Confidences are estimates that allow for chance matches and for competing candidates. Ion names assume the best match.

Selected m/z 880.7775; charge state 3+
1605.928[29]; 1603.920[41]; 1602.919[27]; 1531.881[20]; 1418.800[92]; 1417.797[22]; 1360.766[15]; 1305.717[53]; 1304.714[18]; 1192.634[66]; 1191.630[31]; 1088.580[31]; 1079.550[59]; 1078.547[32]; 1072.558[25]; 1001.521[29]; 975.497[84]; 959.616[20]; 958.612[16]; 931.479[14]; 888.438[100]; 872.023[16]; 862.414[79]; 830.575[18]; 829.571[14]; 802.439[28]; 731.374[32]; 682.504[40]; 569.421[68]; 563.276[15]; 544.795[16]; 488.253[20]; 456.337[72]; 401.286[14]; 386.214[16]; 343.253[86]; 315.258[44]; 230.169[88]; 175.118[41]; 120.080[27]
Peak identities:
175.118 y1
563.276 y5
888.438 y8
1001.521 y9
1072.558 y10
731.374 b5
862.414 b6
975.497 b7
1088.580 b8
120.080 immonium F
230.169 whole tag
Interpretation: (tmt)-VDGETMIIMDSFALPVEGTETR (prob. 0.90)
Mods: a TMT 6/10/11-plex tag on the N-terminus | Intensity explained: 35% | Backbone bonds with an ion: 9 of 21 | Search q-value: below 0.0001 | Protein: MPN domain-containing protein (COPS5, A0ABI7WDK5) | Protein positions: 85-106 | Species: Felis catus

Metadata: The sample was sourced from Felis catus. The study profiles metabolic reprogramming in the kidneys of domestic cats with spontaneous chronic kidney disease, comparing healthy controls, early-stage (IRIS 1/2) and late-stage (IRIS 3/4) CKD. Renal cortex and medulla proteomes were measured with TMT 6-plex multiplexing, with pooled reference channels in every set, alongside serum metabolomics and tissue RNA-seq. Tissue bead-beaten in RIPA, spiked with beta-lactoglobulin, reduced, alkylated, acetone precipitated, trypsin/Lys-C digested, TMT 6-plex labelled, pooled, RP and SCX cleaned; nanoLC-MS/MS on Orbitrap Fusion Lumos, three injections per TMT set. Conditions of this sample: material: kidney cortex. The proteins had been digested by trypsin. Data acquired on Orbitrap Fusion Lumos.